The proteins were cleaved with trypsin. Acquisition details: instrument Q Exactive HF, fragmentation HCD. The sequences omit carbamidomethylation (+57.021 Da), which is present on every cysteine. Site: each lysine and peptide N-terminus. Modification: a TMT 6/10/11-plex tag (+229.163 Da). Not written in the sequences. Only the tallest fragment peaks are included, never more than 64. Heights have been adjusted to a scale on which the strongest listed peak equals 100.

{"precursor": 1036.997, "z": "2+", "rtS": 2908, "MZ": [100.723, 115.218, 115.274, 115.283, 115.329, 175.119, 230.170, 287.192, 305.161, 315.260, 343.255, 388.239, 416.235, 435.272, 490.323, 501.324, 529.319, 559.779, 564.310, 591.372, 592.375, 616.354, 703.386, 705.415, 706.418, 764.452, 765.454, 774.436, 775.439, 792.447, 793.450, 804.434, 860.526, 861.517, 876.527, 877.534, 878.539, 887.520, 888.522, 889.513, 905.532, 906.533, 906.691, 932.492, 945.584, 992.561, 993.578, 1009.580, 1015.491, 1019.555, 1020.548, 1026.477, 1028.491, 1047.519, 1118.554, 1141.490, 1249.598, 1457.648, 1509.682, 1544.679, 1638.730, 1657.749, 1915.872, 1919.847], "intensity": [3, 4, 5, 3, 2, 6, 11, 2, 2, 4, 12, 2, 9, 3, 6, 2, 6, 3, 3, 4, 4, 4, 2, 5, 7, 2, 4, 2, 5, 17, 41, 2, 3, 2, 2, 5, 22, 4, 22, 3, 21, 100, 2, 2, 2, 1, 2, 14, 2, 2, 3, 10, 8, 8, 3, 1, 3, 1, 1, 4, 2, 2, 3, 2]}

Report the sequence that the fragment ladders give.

In neutral form, the 2+ precursor at m/z 1036.997 has a mass of 2071.979 Da.

y series, reading in from the C-terminus, initial value water plus a proton (19.018):
y1 175.119: +156.101 = R
y3 435.272: +260.153 = possibly F + L/I (order not shown)
y4 564.310: +129.038 = E
y? 1026.477: +462.167 = an unassigned stretch
y? 1457.648: +431.171 = an unassigned stretch
y? 1544.679: +87.031 = S
y? 1657.749: +113.070 = L/I
From the last y ion up to MH+: 415.24 = possibly W, or A + D, or E + G, after taking off the terminal +229.16 (order not shown)

The b series is read from the N-terminus and starts from a proton (1.007):
b1 287.192: +286.185 = G with the terminal +229.16
b2 416.235: +129.043 = E
b3 529.319: +113.084 = L/I
b4 616.354: +87.035 = S
b5 703.386: +87.032 = S
b6 804.434: +101.048 = T
b7 932.492: +128.058 = Q
b8 1047.519: +115.027 = D
b9 1118.554: +71.035 = A
b10 1249.598: +131.044 = M
b12 1509.682: +260.084 = possibly E + M (order not shown)
b13 1638.730: +129.048 = E
Difference between MH+ less water and the last b ion: 416.25 = an unassigned stretch

Sequence with mass gaps: GELSSTQDAM<260.084>E<260.153>R. L is written for L/I.

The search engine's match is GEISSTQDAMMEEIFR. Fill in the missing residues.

Gap 260.084 -> ME (260.083)
Gap 260.153 -> IF (260.152)
The peptide's calculated mass is 2071.976 Da.

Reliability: almost certain
Fragment ions:
- 230.170: cleaved tag
- 1026.477: y8
- 416.235: b2
- 1047.519: b8
- 1028.491: precursor-NH3++
- 529.319: b3
- 175.119: y1
- 1544.679: y13
- 616.354: b4
- 564.310: y4
- 435.272: y3
- 1249.598: b10
- 1118.554: b9
- 703.386: b5
- 501.324: a3
- 305.161: y2-NH3
- 388.239: a2
- 932.492: b7
- 1657.749: y14
- 804.434: b6
- 287.192: b1
- 1638.730: b13
- 1457.648: y12
- 1509.682: b12